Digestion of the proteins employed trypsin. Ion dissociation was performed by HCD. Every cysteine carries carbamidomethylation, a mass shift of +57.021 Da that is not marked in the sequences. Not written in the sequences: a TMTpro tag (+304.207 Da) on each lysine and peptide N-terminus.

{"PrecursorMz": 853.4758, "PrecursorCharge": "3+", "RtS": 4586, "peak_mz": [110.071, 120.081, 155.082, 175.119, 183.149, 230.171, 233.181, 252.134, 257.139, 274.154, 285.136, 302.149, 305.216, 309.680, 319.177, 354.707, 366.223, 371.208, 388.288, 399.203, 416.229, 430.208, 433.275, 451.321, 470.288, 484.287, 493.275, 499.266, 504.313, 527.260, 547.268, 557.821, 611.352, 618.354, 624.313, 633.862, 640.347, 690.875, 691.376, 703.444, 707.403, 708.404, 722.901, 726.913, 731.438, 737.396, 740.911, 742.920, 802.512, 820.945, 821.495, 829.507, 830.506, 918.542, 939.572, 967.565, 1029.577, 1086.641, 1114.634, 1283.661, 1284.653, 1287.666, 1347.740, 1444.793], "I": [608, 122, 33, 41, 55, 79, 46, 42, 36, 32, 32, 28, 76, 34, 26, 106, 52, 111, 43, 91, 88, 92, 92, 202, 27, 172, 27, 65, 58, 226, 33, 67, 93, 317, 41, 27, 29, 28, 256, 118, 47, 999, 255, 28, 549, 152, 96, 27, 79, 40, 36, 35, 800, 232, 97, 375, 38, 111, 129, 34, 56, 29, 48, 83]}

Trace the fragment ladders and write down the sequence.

For the precursor at m/z 853.4758 in charge state 3+, the neutral mass is 2557.406 Da.

y ions, from the C-terminus, starting at water plus a proton (19.018):
y1 451.321: +432.303 = K(+304.21)
y2 611.352: +160.031 = C(+57.02)
y3 708.404: +97.052 = P
y4 821.495: +113.091 = L/I
y5 918.542: +97.047 = P
y? 1347.740: +429.198 = an unread stretch
y? 1444.793: +97.053 = P
Intact peptide (MH+) less the final y ion: 1113.62 = an unread stretch

b ions in order from the N-terminus, measured from a proton (1.007):
b1 433.275: +432.268 = Q with the terminal +304.21
b2 504.313: +71.038 = A
b3 618.354: +114.041 = N
b4 731.438: +113.084 = L/I
b5 830.506: +99.068 = V
b6 967.565: +137.059 = H
b7 1114.634: +147.069 = F

Sequence with mass gaps: QANLVHFP<gap 429.198>PLPCK. Leu and Ile weigh the same, so both are written L.

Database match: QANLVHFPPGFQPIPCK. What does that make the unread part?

The gap of 429.198 is PGFQ, calculated 429.201.
Its calculated mass is 2557.412 Da, and the precursor gives 2557.406.

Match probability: 0.99
Fragment ions: 708.404 -> y3, 830.506 -> b5, 110.071 -> H immonium, 731.438 -> b4, 967.565 -> b6, 618.354 -> b3, 691.376 -> y3-NH3, 722.901 -> y10 2+, 918.542 -> y5, 527.260 -> int PPGFQ, 451.321 -> y1, 484.287 -> b6 2+, 1114.634 -> b7, 120.081 -> F immonium, 703.444 -> a4, 1086.641 -> a7, 354.707 -> y3 2+, 939.572 -> a6, 611.352 -> y2, 433.275 -> b1, 430.208 -> int PGFQ, 399.203 -> int FPPG, 1444.793 -> y10, 802.512 -> a5, 305.216 -> tag ion, 557.821 -> b7 2+, 504.313 -> b2, 1347.740 -> y9, 252.134 -> int PPG, 624.313 -> int PPGFQP, 820.945 -> b12 2+, 1029.577 -> y6-NH3, 257.139 -> int HF-CO, 821.495 -> y4, 155.082 -> int PG, 285.136 -> int HF, 640.347 -> int PGFQPI, 302.149 -> int PGF